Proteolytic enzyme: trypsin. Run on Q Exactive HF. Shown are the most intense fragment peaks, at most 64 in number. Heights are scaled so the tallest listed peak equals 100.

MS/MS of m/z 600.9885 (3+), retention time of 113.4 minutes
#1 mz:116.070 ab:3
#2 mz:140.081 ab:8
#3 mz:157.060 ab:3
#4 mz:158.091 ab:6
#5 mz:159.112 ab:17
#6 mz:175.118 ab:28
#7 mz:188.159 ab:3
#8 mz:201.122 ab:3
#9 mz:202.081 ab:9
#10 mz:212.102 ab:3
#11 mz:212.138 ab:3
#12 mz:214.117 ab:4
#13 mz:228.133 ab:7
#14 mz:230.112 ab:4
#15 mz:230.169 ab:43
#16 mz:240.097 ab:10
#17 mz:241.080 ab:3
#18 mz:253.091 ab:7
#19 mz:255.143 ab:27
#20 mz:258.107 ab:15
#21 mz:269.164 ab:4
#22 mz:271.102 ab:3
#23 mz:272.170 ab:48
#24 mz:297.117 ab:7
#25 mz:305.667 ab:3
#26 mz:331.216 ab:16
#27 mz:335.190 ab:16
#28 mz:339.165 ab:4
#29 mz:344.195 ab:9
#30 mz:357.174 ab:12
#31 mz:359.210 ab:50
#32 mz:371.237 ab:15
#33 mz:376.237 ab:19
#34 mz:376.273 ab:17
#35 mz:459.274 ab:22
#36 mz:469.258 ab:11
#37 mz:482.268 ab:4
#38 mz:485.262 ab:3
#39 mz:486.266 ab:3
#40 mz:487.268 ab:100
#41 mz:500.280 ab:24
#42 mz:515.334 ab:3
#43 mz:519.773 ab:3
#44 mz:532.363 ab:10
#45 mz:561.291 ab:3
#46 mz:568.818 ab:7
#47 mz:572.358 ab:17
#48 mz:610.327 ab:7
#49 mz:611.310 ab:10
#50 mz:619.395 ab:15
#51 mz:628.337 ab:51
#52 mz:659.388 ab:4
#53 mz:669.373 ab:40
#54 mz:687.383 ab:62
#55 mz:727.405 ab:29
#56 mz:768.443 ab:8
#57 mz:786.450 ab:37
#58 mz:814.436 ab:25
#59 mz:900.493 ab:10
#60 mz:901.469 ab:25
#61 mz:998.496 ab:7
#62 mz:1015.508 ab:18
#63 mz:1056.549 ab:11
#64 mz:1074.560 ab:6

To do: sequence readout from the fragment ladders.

The precursor, m/z 600.9885 with charge state 3+, has neutral mass 1799.944 Da.

Series: y; read from: C-terminus; start: water plus a proton (19.018):
y1 175.118: +156.100 = R
y2 272.170: +97.052 = P
y3 371.237: +99.067 = V
y4 500.280: +129.043 = E
y5 628.337: +128.057 = Q
y6 727.405: +99.068 = V
y7 814.436: +87.031 = S
y8 901.469: +87.033 = S
y9 1015.508: +114.039 = N
From the last y ion to the intact peptide (MH+): 785.44 = residues left unassigned

In the b series, reading runs from the N-terminus and begins at a proton (1.007):
b1 359.210: +358.203 = E with the terminal +229.16
b2 487.268: +128.058 = Q
b4 687.383: +200.115 = perhaps L/I + S, or T + V (order unknown)
b5 786.450: +99.067 = V
b6 900.493: +114.043 = N
b8 1074.560: +174.067 = tentatively S + S

These singly charged ions give only part of the sequence: [TMT6plex]-EQ<gap 200.115>VNSSVQEVPR.

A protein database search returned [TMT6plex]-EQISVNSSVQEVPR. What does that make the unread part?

Gap 200.115 -> IS (200.116)
The peptide's calculated mass is 1799.958 Da.

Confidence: near certain
Fragment ions: y1-NH3 (158.091); y1 (175.118); IS internal (201.122); NS internal (202.081); VN internal (214.117); VQ internal (228.133); QE-CO internal (230.112); cleaved tag (230.169); QE-H2O internal (240.097); y2-NH3 (255.143); QE internal (258.107); y2 (272.170); y5-H2O 2+ (305.667); a1 (331.216); VQE-H2O internal (339.165); VQE internal (357.174); b1 (359.210); y3 (371.237); a2 (459.274); b2-H2O (469.258); y4-H2O (482.268); b2 (487.268); y4 (500.280); a3 (572.358); y5-H2O (610.327); y5-NH3 (611.310); y5 (628.337); a4 (659.388); b4-H2O (669.373); b4 (687.383); y6 (727.405); b5-H2O (768.443); b5 (786.450); y7 (814.436); b6 (900.493); y8 (901.469); y9 (1015.508); b8-H2O (1056.549); b8 (1074.560)